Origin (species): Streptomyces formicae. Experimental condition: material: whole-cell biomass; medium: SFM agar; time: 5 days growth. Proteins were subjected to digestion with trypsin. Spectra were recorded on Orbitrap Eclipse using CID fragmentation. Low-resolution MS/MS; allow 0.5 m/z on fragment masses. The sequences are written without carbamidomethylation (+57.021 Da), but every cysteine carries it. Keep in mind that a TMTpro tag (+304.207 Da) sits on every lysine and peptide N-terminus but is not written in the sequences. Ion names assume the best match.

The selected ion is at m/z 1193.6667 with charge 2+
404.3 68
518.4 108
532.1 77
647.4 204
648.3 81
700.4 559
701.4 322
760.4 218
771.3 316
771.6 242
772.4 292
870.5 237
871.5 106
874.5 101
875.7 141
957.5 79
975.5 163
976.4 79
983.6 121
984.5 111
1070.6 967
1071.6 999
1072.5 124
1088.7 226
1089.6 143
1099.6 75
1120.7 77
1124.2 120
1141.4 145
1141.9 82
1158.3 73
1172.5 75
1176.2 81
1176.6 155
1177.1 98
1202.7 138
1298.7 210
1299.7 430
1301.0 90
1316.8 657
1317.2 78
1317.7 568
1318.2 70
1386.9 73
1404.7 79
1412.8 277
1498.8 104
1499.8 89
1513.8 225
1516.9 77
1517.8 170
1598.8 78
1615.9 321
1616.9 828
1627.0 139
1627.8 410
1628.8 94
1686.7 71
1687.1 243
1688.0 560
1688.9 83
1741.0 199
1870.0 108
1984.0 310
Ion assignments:
m/z 404.3: b1+
m/z 518.4: b2+
m/z 532.1: y5+
m/z 647.4: b3+
m/z 648.3: b3+ iso1
m/z 700.4: y7+
m/z 701.4: y7+ iso1
m/z 760.4: b4+
m/z 771.3: y8+
m/z 870.5: y9+
m/z 871.5: y9+ iso1
m/z 874.5: b5+
m/z 957.5: b6-H2O+
m/z 975.5: b6+
m/z 976.4: b6+ iso1
m/z 983.6: y10+
m/z 1070.6: y11+
m/z 1071.6: b7-NH3+
m/z 1072.5: b7-NH3+ iso1
m/z 1088.7: b7+
m/z 1089.6: b7+ iso1
m/z 1298.7: y13+ or b9-H2O+
m/z 1299.7: b9-NH3+
m/z 1316.8: b9+
m/z 1386.9: b10-NH3+
m/z 1498.8: b11-H2O+
m/z 1499.8: b11-H2O+ iso1
m/z 1516.9: b11+
m/z 1598.8: b12-NH3+
m/z 1615.9: b12+
m/z 1627.0: y16+
m/z 1687.1: b13+
Likeliest peptide: VNEINTLLDSLVAPAANATR
Probability: 0.99
Monoisotopic mass: 2385.3188 Da; Precursor error: +0.0 ppm; Intensity explained: 56%; Backbone bonds with an ion: 13 of 19; Protein match: Circadian input-output histidine kinase CikA (KY5_2675, A0A291Q895); Species: Streptomyces formicae; Residues whose order the peaks leave open: L8-D9, P14-A15, A16-R20